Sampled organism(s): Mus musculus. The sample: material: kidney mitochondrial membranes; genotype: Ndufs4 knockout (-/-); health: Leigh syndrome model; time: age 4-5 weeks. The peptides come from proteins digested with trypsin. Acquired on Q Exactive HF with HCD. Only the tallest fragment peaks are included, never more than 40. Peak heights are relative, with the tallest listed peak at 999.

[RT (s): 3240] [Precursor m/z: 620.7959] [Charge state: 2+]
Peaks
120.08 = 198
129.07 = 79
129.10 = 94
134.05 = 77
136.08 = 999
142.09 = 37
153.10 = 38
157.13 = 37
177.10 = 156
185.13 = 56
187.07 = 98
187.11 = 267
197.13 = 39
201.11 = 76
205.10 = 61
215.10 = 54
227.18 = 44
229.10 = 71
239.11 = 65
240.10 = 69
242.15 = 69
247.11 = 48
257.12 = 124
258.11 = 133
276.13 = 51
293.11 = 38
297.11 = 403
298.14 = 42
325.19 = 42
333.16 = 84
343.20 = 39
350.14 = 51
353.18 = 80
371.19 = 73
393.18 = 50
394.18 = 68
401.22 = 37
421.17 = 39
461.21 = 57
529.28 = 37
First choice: GFQQILAGEYD - 98%
PTMs: none; Monoisotopic mass: 1239.5772 Da; Mass error: +0.1 ppm; Intensity explained: 72%; Bonds covered: 5 of 10; Protein: ATP synthase F(1) complex catalytic subunit beta, mitochondrial (Atp5f1b, P56480); Residues: 490-500; Protein's organism: Mus musculus; Neutral mass: 1239.577 Da
Explained peaks:
120.08: F immonium
129.07: internal AG
134.05: y1
136.08: Y immonium
157.13: internal LA-28
177.10: a2
185.13: internal LA
187.07: internal GE
205.10: b2
227.18: internal IL
240.10: internal AGE-18
242.15: internal QI
257.12: internal QQ
258.11: internal AGE
276.13: internal FQ
293.11: internal EY
297.11: y2
333.16: b3
350.14: internal GEY
371.19: internal LAGE
421.17: internal AGEY
461.21: b4